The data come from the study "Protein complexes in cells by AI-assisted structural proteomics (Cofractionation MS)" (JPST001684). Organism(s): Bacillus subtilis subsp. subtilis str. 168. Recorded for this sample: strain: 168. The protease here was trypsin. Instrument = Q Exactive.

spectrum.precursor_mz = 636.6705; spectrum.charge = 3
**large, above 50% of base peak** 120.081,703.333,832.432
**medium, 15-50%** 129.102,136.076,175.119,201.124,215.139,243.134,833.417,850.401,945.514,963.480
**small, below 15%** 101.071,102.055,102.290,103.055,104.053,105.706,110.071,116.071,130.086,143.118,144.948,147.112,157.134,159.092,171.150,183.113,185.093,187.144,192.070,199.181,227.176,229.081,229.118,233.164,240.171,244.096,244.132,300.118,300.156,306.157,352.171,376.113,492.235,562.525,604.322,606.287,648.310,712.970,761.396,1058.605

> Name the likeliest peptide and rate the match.
1. DIPHAGGLAILFPNWMR (prob. 99%)

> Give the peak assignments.
- y1 +R, 175.119
- y2 +M, 306.157
- y3 +W, 492.235
- y4 +N, 606.287
- y5 +P, 703.333
- y5^2+, 352.171
- y6 +F, 850.401
- y7 +L, 963.480
- b2 +DI, 229.118
- b7, 648.310
- b8 +L, 761.396
- b9 +A, 832.432
- b10 +I, 945.514
- b11 +L, 1058.605
- a2, 201.124
- int IL-28, 199.181
- int IL, 227.176
- immonium M, 104.053
- immonium H, 110.071
- immonium F, 120.081
- immonium W, 159.092

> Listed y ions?
y1, y2, y3, y4, y5, y6 and y7.

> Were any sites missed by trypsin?
None were missed.

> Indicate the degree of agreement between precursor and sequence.
Theoretical m/z 636.6698; mass error +1.1 ppm.

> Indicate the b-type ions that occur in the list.
b2, b7, b8, b9, b10 and b11.